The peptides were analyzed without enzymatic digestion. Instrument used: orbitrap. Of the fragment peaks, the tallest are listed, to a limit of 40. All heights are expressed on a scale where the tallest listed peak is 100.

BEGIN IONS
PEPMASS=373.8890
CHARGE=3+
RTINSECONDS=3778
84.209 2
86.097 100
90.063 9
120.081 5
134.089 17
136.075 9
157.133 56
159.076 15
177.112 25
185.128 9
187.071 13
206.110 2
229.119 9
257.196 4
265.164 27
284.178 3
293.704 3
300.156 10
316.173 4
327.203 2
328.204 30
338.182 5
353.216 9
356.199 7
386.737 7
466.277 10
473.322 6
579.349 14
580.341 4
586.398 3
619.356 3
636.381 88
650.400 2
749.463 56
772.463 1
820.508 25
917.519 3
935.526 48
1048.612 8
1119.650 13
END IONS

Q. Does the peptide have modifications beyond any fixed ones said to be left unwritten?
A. No modification to report.

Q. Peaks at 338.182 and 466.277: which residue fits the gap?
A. Taking the difference yields 128.095, in agreement with lysine (K), residue mass 128.095.

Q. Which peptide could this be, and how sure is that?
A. ALDALGLKRY - 0.99

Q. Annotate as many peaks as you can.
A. 86.097 immonium L/I, 136.075 immonium Y, 157.133 a(2), 159.076 internal DA-CO, 185.128 b(2), 187.071 internal DA, 229.119 internal LD, 300.156 b(3), 338.182 y(2), 466.277 y(3), 619.356 y(5)-NH3, 636.381 y(5), 749.463 y(6), 820.508 y(7), 917.519 y(8)-H2O, 935.526 y(8), 1048.612 y(9), 1119.650 parent

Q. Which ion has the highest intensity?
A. At m/z 86.097 the ion is immonium L/I, which denotes the immonium ion of leucine or isoleucine.

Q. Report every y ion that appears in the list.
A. y2, y3, y5, y6, y7, y8 and y9.

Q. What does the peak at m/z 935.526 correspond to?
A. m/z 935.526 = y(8); the last 8 residues (DALGLKRY), charge 1+.

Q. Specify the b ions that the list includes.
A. b2 and b3.